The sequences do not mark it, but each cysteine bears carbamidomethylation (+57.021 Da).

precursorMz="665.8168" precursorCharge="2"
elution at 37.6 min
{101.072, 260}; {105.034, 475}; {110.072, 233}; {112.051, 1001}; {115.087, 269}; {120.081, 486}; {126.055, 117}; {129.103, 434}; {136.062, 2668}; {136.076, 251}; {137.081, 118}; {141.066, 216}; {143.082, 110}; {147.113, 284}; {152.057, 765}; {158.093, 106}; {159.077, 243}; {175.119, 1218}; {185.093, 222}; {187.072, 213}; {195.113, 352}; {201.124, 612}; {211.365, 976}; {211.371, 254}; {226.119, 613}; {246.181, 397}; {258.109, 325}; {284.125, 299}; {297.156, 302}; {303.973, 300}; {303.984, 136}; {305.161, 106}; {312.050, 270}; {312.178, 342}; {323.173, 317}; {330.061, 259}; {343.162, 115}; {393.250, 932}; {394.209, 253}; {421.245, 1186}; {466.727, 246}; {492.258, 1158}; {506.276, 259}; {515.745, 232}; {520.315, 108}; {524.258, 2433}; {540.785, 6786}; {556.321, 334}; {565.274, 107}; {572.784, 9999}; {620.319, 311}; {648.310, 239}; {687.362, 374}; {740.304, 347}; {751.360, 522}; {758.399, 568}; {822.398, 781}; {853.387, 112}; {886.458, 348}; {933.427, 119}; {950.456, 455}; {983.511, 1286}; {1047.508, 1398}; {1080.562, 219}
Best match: ADPPQAMNALM[+15.9949]R
P(correct): 98%
Modifications: oxidation on M11
Calculated mass: 1329.6169 Da
Precursor error: +1.6 ppm
Matched intensity: 66%
Backbone bonds with an ion: 8 of 11
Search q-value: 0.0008
From protein: Interleukin enhancer-binding factor 3 (Ilf3, Q9Z1X4)
Position in protein: 397-408
Order taken from the database: A1-D2, A9-M11
Peak annotations: immonium Q 101.072; y1-NH3 158.093; a2 159.077; y1 175.119; b2 187.072; b3 284.125; int PQA 297.156; int PPQ 323.173; int PPQA 394.209; y9-CH4SO^2 492.258; y4 506.276; y9-NH3^2 515.745; y9^2 524.258; y10-CH4SO^2 540.785; y5-CH4SO 556.321; y10^2 572.784; y5 620.319; y6-CH4SO 687.362; y6 751.360; y7-CH4SO 758.399; y7 822.398; y8-CH4SO 886.458; y8-NH3 933.427; y8 950.456; y9-CH4SO 983.511; y9 1047.508; y10-CH4SO 1080.562

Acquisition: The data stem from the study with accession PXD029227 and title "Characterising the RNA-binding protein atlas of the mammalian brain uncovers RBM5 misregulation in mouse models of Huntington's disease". The sample was prepared from Mus musculus. Sample details: material: brain hemisphere dissociated cells; genotype: wild type (R6/2 littermate); treatment: UV cross-linked (254 nm); extract: oligo(dT) pull-down of RNA-bound peptides; method: Q Exactive HF, C18 nanoLC, DDA. Proteins were cut into peptides with trypsin. Precursors were fragmented using HCD.